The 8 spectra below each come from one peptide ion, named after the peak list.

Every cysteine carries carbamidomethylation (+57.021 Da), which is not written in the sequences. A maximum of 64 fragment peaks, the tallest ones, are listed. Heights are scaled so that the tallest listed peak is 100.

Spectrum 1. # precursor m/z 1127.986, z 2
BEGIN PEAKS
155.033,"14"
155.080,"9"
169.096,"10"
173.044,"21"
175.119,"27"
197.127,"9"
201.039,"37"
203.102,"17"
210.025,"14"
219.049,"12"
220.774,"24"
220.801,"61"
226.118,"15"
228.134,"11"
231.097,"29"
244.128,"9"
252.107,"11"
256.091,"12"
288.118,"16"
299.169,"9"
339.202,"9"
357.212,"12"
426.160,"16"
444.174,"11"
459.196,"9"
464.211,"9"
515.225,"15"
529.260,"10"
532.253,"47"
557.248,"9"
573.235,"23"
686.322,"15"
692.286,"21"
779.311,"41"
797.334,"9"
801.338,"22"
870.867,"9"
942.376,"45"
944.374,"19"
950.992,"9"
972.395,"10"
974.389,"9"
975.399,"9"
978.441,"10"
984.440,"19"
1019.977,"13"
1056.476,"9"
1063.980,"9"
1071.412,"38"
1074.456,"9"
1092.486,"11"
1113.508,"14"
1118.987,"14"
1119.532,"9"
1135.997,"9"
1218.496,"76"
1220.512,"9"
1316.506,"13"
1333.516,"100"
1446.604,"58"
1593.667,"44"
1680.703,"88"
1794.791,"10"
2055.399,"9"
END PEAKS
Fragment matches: 175.119 -> y1 +R | 532.253 -> y4 +PME | 692.286 -> y5 +C | 779.311 -> y6 +S | 942.376 -> y7 +Y | 1071.412 -> y8 +E | 1218.496 -> y9 +F | 1333.516 -> y10 +D | 1446.604 -> y11 +I | 1593.667 -> y12 +F | 797.334 -> y12++ | 1680.703 -> y13 +S | 984.440 -> y16++ +SSI | 231.097 -> b2 +TE | 288.118 -> b3 +G | 515.225 -> y4-NH3 | 1316.506 -> y10-NH3 | 444.174 -> b5-H2O | 557.248 -> b6-H2O | 203.102 -> a2 | 1118.987 -> precursor-H2O++
ID: TEGSSISFIDFEYSCPMER
Posterior probability: 99%
Modified residues: only the fixed ones; Protein match: ethanolamine kinase (PF3D7_1124600, Q8IIB7); Protein positions: 304-322; Measured neutral mass: 2253.957 Da

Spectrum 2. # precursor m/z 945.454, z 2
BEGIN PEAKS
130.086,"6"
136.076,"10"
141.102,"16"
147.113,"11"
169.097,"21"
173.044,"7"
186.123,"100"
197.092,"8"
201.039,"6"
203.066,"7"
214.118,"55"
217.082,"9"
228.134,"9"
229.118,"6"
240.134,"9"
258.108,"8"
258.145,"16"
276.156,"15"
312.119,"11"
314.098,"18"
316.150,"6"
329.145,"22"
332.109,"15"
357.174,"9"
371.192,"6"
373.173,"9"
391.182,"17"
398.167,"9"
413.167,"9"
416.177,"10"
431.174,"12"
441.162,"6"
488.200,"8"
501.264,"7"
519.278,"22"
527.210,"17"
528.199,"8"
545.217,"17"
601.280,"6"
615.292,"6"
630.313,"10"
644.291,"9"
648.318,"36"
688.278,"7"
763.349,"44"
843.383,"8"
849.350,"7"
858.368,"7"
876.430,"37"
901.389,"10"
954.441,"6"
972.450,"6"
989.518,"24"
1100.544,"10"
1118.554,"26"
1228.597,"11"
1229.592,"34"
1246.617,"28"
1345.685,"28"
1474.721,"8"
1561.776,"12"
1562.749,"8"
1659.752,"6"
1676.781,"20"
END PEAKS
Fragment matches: 147.113 -> y1 +K | 276.156 -> y2 +E | 391.182 -> y3 +D | 519.278 -> y4 +K | 648.318 -> y5 +E | 763.349 -> y6 +D | 876.430 -> y7 +I | 989.518 -> y8 +I | 1118.554 -> y9 +E | 1246.617 -> y10 +Q | 1345.685 -> y11 +V | 1474.721 -> y12 +E | 1676.781 -> y14 +DS | 214.118 -> b2 +NV | 329.145 -> b3 +D | 416.177 -> b4 +S | 545.217 -> b5 +E | 644.291 -> b6 +V | 901.389 -> b8 +QE | 130.086 -> y1-NH3 | 258.145 -> y2-H2O | 373.173 -> y3-H2O | 501.264 -> y4-H2O | 630.313 -> y5-H2O | 1100.544 -> y9-H2O | 1228.597 -> y10-H2O | 1229.592 -> y10-NH3 | 615.292 -> y10-NH3++ | 1659.752 -> y14-NH3 | 197.092 -> b2-NH3 | 312.119 -> b3-NH3 | 398.167 -> b4-H2O | 527.210 -> b5-H2O | 528.199 -> b5-NH3 | 186.123 -> a2 | 203.066 -> int(DS) | 217.082 -> int(SE) | 228.134 -> int(VQ) | 229.118 -> int(EV) | 258.108 -> int(QE) | 314.098 -> int(DSE-H2O) | 316.150 -> int(SEV) | 332.109 -> int(DSE) | 357.174 -> int(EVQ) | 371.192 -> int(QEI) | 431.174 -> int(VDSE) | 488.200 -> int(DEKD)
ID: NVDSEVQEIIDEKDEK
Posterior probability: 99%
Modified residues: none; Protein match: Early transcribed membrane protein 10.2 (PF3D7_1033200, Q8IJ76); Protein positions: 83-98; Measured neutral mass: 1888.893 Da

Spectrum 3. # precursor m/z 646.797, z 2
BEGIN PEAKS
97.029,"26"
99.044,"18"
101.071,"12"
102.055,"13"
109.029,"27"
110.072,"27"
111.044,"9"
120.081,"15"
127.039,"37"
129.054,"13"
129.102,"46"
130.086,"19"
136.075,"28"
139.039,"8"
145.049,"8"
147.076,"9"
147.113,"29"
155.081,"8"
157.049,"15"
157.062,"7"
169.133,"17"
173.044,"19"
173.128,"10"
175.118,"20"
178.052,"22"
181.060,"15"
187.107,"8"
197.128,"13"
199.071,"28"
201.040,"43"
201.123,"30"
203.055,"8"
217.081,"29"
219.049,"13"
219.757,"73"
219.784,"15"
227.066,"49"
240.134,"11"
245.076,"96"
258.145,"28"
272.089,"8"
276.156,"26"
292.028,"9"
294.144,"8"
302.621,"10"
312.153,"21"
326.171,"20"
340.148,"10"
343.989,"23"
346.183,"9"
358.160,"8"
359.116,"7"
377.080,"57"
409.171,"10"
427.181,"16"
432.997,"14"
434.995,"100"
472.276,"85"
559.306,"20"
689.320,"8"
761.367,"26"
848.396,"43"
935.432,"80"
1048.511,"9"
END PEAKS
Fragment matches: 147.113 -> y1 +K | 276.156 -> y2 +E | 472.276 -> y4 +PV | 559.306 -> y5 +S | 761.367 -> y7 +DS | 848.396 -> y8 +S | 935.432 -> y9 +S | 1048.511 -> y10 +I | 245.076 -> b2 +ED | 358.160 -> b3 +I | 129.102 -> y1-H2O | 130.086 -> y1-NH3 | 258.145 -> y2-H2O | 227.066 -> b2-H2O | 340.148 -> b3-H2O | 427.181 -> b4-H2O | 102.055 -> a1 | 217.081 -> a2 | 326.171 -> int(PVE)
ID: EDISSDSSPVEK
Posterior probability: 99%
Modified residues: none; Protein match: Heat shock protein 90, putative (PF3D7_1443900, Q8IL32); Protein positions: 90-101; Measured neutral mass: 1291.579 Da

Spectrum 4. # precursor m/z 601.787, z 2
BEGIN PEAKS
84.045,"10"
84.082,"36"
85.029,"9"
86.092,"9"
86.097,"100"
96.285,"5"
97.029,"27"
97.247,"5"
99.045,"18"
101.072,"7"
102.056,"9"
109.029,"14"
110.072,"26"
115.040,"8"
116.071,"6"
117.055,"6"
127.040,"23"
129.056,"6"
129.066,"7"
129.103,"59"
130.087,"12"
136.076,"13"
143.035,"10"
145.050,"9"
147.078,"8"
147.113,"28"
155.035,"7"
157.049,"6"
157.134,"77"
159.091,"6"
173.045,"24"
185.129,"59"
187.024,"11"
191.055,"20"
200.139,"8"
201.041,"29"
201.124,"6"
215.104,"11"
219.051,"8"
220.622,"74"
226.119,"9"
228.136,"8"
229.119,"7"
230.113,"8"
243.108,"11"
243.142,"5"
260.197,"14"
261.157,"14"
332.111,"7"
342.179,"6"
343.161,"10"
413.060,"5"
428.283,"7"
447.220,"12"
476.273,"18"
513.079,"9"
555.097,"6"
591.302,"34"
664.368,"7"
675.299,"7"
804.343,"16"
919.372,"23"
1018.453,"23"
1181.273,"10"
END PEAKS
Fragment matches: 147.113 -> y1 +K | 261.157 -> y2 +N | 447.220 -> y4 +GE | 675.299 -> y6 +NN | 804.343 -> y7 +E | 919.372 -> y8 +D | 1018.453 -> y9 +V | 185.129 -> b2 +AL | 129.103 -> y1-H2O | 130.087 -> y1-NH3 | 157.134 -> a2 | 84.045 -> Imm-E-H2O | 84.082 -> Imm-K-NH3 | 86.097 -> Imm-L/I | 102.056 -> Imm-E
ID: ALVDENNGENK
Posterior probability: 99%
Modified residues: none; Protein match: Cell division cycle protein 48 homologue, putative (PF3D7_0619400, C6KT34); Protein positions: 9-19; Measured neutral mass: 1201.559 Da

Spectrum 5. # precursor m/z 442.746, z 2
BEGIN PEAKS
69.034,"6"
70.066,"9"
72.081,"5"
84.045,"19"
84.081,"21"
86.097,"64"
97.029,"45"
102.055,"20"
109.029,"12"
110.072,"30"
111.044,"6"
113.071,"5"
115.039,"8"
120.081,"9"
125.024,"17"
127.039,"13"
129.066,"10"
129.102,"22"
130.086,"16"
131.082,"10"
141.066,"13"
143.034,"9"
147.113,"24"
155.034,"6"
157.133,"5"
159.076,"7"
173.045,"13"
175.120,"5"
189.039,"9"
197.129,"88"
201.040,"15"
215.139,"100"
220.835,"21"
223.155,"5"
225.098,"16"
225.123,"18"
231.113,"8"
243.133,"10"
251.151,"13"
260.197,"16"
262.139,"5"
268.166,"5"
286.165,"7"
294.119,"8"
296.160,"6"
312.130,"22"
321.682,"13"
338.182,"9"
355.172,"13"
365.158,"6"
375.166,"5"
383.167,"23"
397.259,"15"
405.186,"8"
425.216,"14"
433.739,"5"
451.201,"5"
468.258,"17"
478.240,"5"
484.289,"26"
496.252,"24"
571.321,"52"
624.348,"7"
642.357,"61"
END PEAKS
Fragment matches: 147.113 -> y1 +K | 260.197 -> y2 +L | 397.259 -> y3 +H | 484.289 -> y4 +S | 571.321 -> y5 +S | 286.165 -> y5++ | 642.357 -> y6 +A | 321.682 -> y6++ | 243.133 -> b2 +EL | 129.102 -> y1-H2O | 130.086 -> y1-NH3 | 624.348 -> y6-H2O | 225.123 -> b2-H2O | 296.160 -> b3-H2O | 102.055 -> a1 | 215.139 -> a2 | 433.739 -> precursor-H2O++ | 131.082 -> int(AS-CO) | 141.066 -> int(AS-H2O) | 159.076 -> int(AS) | 223.155 -> int(HL-CO) | 225.098 -> int(SH) | 251.151 -> int(HL) | 294.119 -> int(SSH-H2O) | 312.130 -> int(SSH) | 338.182 -> int(SHL) | 383.167 -> int(ASSH) | 425.216 -> int(SSHL) | 84.045 -> Imm-E-H2O | 84.081 -> Imm-K-NH3 | 86.097 -> Imm-L/I | 110.072 -> Imm-H
ID: ELASSHLK
Posterior probability: 99%
Modified residues: none; Protein match: Glyceraldehyde-3-phosphate dehydrogenase (PF3D7_1462800, Q8IKK7); Protein positions: 106-113; Measured neutral mass: 883.477 Da

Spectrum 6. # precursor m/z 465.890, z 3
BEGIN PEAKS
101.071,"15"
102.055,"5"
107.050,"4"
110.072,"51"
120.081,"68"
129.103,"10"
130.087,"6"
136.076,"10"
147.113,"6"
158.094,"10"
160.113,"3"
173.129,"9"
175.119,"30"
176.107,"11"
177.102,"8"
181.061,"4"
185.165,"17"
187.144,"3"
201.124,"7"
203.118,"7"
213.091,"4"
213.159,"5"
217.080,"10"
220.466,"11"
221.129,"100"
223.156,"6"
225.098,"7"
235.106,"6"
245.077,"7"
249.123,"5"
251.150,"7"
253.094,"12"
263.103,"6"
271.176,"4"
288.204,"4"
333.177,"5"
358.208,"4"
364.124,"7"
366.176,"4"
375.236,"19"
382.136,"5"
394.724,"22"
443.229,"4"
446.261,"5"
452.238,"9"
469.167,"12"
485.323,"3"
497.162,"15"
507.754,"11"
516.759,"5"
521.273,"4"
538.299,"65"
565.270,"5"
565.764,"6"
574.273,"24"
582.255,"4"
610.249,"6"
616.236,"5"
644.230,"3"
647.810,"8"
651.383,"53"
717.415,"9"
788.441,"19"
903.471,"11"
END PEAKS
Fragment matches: 175.119 -> y1 +R | 288.204 -> y2 +I | 375.236 -> y3 +S | 538.299 -> y4 +Y | 651.383 -> y5 +L | 788.441 -> y6 +H | 394.724 -> y6++ | 903.471 -> y7 +D | 452.238 -> y7++ | 516.759 -> y8++ +E | 574.273 -> y9++ +D | 647.810 -> y10++ +F | 249.123 -> b2 +TF | 158.094 -> y1-NH3 | 271.176 -> y2-NH3 | 358.208 -> y3-NH3 | 521.273 -> y4-NH3 | 443.229 -> y7-H2O++ | 507.754 -> y8-H2O++ | 565.270 -> y9-H2O++ | 565.764 -> y9-NH3++ | 221.129 -> a2 | 173.129 -> int(SI-CO) | 201.124 -> int(SI) | 217.080 -> int(DE-CO) | 223.156 -> int(HL-CO) | 225.098 -> int(DH-CO) | 235.106 -> int(FD-CO) | 245.077 -> int(DE) | 251.150 -> int(HL) | 253.094 -> int(DH) | 263.103 -> int(FD) | 364.124 -> int(EDH-H2O) | 366.176 -> int(DHL) | 382.136 -> int(EDH) | 497.162 -> int(DEDH) | 102.055 -> Imm-E | 110.072 -> Imm-H | 120.081 -> Imm-F | 136.076 -> Imm-Y
ID: TFDEDHLYSIR
Posterior probability: 99%
Modified residues: none; Protein match: Mature parasite-infected erythrocyte surface antigen (PF3D7_0500800, Q8I492); Protein positions: 92-102; Measured neutral mass: 1394.648 Da

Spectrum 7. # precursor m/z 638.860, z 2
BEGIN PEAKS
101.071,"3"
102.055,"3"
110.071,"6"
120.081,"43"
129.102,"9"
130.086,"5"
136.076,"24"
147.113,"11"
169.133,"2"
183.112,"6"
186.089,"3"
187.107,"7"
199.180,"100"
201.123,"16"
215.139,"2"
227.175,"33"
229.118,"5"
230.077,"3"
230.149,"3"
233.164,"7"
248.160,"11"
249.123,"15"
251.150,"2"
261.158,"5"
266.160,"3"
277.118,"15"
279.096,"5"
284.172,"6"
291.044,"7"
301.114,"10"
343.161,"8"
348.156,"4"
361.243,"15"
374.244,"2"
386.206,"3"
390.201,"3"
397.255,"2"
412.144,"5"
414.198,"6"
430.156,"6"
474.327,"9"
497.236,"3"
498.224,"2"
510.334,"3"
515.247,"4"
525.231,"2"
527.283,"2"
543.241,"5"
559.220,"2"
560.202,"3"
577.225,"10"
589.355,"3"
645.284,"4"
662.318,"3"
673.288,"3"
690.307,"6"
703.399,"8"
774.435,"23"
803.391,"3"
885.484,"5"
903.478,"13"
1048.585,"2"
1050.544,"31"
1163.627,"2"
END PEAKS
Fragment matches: 147.113 -> y1 +K | 248.160 -> y2 +T | 361.243 -> y3 +L | 474.327 -> y4 +I | 589.355 -> y5 +D | 703.399 -> y6 +N | 774.435 -> y7 +A | 903.478 -> y8 +E | 1050.544 -> y9 +F | 1163.627 -> y10 +I | 227.175 -> b2 +II | 374.244 -> b3 +F | 803.391 -> b7 | 129.102 -> y1-H2O | 130.086 -> y1-NH3 | 230.149 -> y2-H2O | 199.180 -> a2 | 186.089 -> int(AN) | 201.123 -> int(DI-CO) | 215.139 -> int(LT) | 229.118 -> int(DI) | 230.077 -> int(ND) | 233.164 -> int(IF-CO) | 249.123 -> int(FE-CO) | 261.158 -> int(IF) | 277.118 -> int(FE) | 301.114 -> int(AND) | 343.161 -> int(NDI) | 348.156 -> int(FEA) | 390.201 -> int(IFE) | 414.198 -> int(ANDI) | 430.156 -> int(EAND) | 102.055 -> Imm-E | 120.081 -> Imm-F
ID: IIFEANDILTK
Posterior probability: 99%
Modified residues: none; Protein match: Phosphoethanolamine N-methyltransferase (PMT, Q8IDQ9); Protein positions: 104-114; Measured neutral mass: 1275.705 Da

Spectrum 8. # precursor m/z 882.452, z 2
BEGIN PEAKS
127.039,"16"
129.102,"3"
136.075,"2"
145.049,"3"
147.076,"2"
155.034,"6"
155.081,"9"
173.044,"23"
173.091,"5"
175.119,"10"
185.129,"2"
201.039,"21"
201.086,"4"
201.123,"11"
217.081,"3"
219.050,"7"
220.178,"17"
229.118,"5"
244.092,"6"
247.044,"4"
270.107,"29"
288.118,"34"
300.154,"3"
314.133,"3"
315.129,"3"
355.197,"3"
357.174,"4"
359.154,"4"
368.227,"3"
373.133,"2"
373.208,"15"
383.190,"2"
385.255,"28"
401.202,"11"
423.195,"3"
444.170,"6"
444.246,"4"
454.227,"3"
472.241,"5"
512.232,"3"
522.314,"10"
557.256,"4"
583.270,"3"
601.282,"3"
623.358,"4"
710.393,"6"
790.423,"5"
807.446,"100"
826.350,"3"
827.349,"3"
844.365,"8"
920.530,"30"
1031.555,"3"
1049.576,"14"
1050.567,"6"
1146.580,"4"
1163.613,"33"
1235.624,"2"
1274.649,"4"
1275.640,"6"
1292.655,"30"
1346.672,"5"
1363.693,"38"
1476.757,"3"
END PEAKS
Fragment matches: 175.119 -> y1 +R | 385.255 -> y3 +PI | 522.314 -> y4 +H | 623.358 -> y5 +T | 710.393 -> y6 +S | 807.446 -> y7 +P | 920.530 -> y8 +L | 1049.576 -> y9 +E | 1163.613 -> y10 +N | 1292.655 -> y11 +E | 1363.693 -> y12 +A | 173.091 -> b2 +AT | 288.118 -> b3 +D | 401.202 -> b4 +I | 472.241 -> b5 +A | 601.282 -> b6 +E | 844.365 -> b8 +NE | 368.227 -> y3-NH3 | 790.423 -> y7-NH3 | 1031.555 -> y9-H2O | 1146.580 -> y10-NH3 | 1274.649 -> y11-H2O | 1275.640 -> y11-NH3 | 1346.672 -> y12-NH3 | 155.081 -> b2-H2O | 270.107 -> b3-H2O | 383.190 -> b4-H2O | 454.227 -> b5-H2O | 583.270 -> b6-H2O | 826.350 -> b8-H2O | 373.208 -> a4 | 444.246 -> a5 | 185.129 -> int(IA) | 201.086 -> int(AE) | 201.123 -> int(DI-CO) | 217.081 -> int(TD) | 229.118 -> int(DI) | 244.092 -> int(EN) | 300.154 -> int(DIA) | 315.129 -> int(AEN) | 357.174 -> int(NEL) | 373.133 -> int(ENE) | 423.195 -> int(PSTH) | 444.170 -> int(AENE)
ID: ATDIAENELPSTHPIR
Posterior probability: 99%
Modified residues: none; Protein match: 14-3-3 protein I (14-3-3I, C0H4V6); Protein positions: 167-182; Measured neutral mass: 1762.889 Da

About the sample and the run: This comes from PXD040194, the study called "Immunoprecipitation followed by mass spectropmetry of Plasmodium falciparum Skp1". The sample is from Plasmodium falciparum 3D7. The digestion used trypsin. Recorded with HCD fragmentation (instrument: Q Exactive HF).